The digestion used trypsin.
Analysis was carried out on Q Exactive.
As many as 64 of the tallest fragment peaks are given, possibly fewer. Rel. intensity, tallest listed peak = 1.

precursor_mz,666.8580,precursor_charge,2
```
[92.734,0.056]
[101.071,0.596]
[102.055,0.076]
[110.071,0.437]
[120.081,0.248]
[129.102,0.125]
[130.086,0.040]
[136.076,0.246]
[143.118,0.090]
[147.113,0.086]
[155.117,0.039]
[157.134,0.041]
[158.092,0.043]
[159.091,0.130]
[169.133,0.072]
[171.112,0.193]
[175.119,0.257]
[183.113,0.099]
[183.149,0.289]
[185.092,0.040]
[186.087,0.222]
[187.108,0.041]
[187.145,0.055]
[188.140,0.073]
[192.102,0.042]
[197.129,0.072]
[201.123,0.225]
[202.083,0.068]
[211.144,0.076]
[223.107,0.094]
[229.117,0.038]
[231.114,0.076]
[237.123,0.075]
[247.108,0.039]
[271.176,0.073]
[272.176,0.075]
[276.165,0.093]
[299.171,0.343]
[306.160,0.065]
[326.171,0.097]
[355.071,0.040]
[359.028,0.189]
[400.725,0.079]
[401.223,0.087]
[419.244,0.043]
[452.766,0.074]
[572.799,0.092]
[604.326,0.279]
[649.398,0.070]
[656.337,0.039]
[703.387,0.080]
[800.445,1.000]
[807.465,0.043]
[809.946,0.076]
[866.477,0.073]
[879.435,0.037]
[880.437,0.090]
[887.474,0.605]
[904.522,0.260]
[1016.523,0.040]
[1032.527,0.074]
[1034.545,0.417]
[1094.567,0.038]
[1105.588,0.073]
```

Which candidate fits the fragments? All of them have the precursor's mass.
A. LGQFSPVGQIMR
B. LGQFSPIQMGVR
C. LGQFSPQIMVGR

Answer: A (LGQFSPVGQIMR).

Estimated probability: 0.99
Peak assignments: 101.071 [imm(Q)] | 120.081 [imm(F)] | 143.118 [a(2)] | 158.092 [y(1)-NH3] | 169.133 [internal PV-CO] | 171.112 [b(2)] | 175.119 [y(1)] | 185.092 [internal SP] | 186.087 [internal GQ] | 197.129 [internal PV] | 271.176 [a(3)] | 299.171 [b(3)] | 306.160 [y(2)] | 400.725 [y(7)++] | 419.244 [y(3)] | 572.799 [y(10)-H2O++] | 604.326 [y(5)] | 703.387 [y(6)] | 800.445 [y(7)] | 887.474 [y(8)] | 1034.545 [y(9)]